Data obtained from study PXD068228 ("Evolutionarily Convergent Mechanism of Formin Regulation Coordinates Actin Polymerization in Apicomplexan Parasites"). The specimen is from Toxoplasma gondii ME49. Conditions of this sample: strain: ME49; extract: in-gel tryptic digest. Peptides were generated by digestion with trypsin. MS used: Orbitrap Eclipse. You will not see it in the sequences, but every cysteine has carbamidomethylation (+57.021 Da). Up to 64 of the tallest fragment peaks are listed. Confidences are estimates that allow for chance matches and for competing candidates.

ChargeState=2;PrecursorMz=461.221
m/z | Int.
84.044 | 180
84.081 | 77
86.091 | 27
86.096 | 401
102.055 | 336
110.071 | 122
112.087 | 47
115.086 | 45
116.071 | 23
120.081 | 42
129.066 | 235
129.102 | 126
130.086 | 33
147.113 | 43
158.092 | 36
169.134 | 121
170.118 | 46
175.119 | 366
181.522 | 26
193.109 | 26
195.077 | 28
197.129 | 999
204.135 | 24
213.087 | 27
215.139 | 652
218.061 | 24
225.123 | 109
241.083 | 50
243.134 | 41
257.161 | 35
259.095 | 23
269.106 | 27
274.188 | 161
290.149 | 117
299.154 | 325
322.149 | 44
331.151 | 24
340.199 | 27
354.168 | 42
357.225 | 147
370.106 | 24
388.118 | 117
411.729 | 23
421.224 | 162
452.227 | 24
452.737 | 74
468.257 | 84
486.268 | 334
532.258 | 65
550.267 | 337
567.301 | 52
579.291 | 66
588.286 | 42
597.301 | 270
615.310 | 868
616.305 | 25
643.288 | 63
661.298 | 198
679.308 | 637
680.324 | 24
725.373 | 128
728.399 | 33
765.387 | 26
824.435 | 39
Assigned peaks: 84.044 [imm(E-H2O)] | 86.096 [imm(L/I)] | 102.055 [a1] | 112.087 [imm(R-NH3)] | 158.092 [y1-NH3] | 175.119 [y1] | 215.139 [a2] | 225.123 [b2-H2O] | 241.083 [internal-EE-H2O] | 243.134 [b2] | 257.161 [y2-NH3] | 259.095 [internal-EE] | 274.188 [y2] | 331.151 [y5-H2O^2] | 354.168 [b3-H2O] | 357.225 [y3-CH4SO] | 421.224 [y3] | 486.268 [y4-CH4SO] | 532.258 [y4-H2O] | 550.267 [y4] | 615.310 [y5-CH4SO] | 661.298 [y5-H2O] | 679.308 [y5] | 728.399 [y6-CH4SO]
Candidate sequences: {"EIEEM(+15.99)VR": "99%"}
PTMs: oxidation on M5
Formula: C37H64N10O15S
Residues the ladder does not order: E1-I2